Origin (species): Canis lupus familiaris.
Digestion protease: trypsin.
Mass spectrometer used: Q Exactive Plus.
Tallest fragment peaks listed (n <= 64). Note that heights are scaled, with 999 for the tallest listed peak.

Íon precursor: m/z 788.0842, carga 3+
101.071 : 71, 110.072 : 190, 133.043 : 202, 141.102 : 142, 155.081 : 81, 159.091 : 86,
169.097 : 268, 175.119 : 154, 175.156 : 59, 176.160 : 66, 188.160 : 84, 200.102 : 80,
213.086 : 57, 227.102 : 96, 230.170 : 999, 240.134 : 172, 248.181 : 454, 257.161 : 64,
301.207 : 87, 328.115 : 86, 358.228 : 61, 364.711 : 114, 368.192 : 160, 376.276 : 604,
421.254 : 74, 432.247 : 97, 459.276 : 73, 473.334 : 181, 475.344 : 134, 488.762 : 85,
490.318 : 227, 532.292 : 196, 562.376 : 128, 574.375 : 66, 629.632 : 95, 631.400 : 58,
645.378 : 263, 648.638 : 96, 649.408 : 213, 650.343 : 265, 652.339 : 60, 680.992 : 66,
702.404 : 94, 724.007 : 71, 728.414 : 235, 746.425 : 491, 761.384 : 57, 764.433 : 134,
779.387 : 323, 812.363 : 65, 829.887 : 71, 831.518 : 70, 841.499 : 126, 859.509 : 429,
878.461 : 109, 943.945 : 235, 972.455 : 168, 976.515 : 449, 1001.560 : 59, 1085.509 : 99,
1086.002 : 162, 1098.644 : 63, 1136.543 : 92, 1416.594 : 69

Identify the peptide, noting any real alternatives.
[TMT6plex]-SSQLTLPAAQC[Carbamidomethyl]PDDSSVK[TMT6plex] (confidence 0.99)

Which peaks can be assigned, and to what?
* 101.071 = immonium Q
* 133.043 = immonium C(cam)
* 230.170 = whole tag
* 240.134 = internal PAA
* 328.115 = internal PDD
* 368.192 = internal PAAQ
* 376.276 = y1
* 475.344 = y2
* 488.762 = y7^2
* 532.292 = b3
* 562.376 = y3
* 631.400 = y4-H2O
* 645.378 = b4
* 649.408 = y4
* 728.414 = b5-H2O
* 746.425 = b5
* 764.433 = y5
* 831.518 = a6
* 841.499 = b6-H2O
* 859.509 = b6
* 976.515 = y7
* 1098.644 = b9
* 1136.543 = y8

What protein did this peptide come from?
Ig-like domain-containing protein (A0A8C0Q611), residues 175 to 192 (shared; other genes: 6).